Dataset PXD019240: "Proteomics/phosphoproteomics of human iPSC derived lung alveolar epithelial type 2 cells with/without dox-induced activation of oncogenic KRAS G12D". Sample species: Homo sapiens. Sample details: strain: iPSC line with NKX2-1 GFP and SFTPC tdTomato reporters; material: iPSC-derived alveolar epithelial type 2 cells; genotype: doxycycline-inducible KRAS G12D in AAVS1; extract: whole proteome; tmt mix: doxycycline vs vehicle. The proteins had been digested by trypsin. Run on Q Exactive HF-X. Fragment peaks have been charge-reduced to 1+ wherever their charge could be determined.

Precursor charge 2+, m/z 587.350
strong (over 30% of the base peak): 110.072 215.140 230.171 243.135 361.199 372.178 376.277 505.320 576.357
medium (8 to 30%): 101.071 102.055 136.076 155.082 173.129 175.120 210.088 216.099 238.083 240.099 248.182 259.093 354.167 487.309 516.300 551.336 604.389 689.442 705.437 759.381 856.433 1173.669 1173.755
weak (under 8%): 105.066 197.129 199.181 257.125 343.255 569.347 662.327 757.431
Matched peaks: 376.277 (y(1)); 505.320 (y(2)); 576.357 (y(3)); 689.442 (y(4)); 243.135 (b(2)); 372.178 (b(3)); 487.309 (y(2)-H2O); 354.167 (b(3)-H2O); 215.140 (a(2)); 259.093 (internal EE); 102.055 (Imm-E); 230.171 (tag ion)
Candidate peptides:
1) IEELLAEK[TMT6plex] (99%)
Formula: C50[13C]4H93N10[15N]O17
Explained intensity: 57%
Bond coverage: 6 of 7
Protein match: NEDD8-activating enzyme E1 catalytic subunit (UBA3, Q8TBC4)
Precursor neutral mass: 1172.685 Da
Order taken from the database: I1-E2